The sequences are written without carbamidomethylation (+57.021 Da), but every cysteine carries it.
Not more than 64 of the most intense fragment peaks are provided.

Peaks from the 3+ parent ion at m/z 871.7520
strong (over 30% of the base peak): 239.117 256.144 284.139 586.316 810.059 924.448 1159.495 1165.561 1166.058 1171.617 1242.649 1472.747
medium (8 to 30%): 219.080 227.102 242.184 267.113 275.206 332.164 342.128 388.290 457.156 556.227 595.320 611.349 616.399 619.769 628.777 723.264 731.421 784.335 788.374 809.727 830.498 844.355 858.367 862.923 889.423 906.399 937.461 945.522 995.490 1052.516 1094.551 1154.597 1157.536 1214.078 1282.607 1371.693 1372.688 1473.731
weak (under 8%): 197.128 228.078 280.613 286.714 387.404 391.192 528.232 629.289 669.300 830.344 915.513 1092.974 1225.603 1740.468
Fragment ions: nothing assigned
What it could be: no confident match
Observed mass: 2612.234 Da

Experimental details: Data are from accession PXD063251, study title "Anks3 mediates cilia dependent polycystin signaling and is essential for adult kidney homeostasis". The sample analysed here came from Mus musculus. The study asks how Anks3 mediates cilia-dependent polycystin signaling in the kidney. Anks3 was immunoprecipitated from primary kidney cell cultures of an inducible Pkd1 conditional mouse line, with (Pkd1 knockout) or without (wild type) in vitro doxycycline induction, three mice each. The Anks3 interactors and phosphorylation changes were compared by label-free proteomics. Sample details: strain: Pkd1 flox/flox; Pax8rtTA; TetOCre; material: primary kidney cell culture; extract: anti-Anks3 immunoprecipitate, 75 kDa gel band. The proteins underwent trypsin digestion. MS instrument: Q Exactive Plus.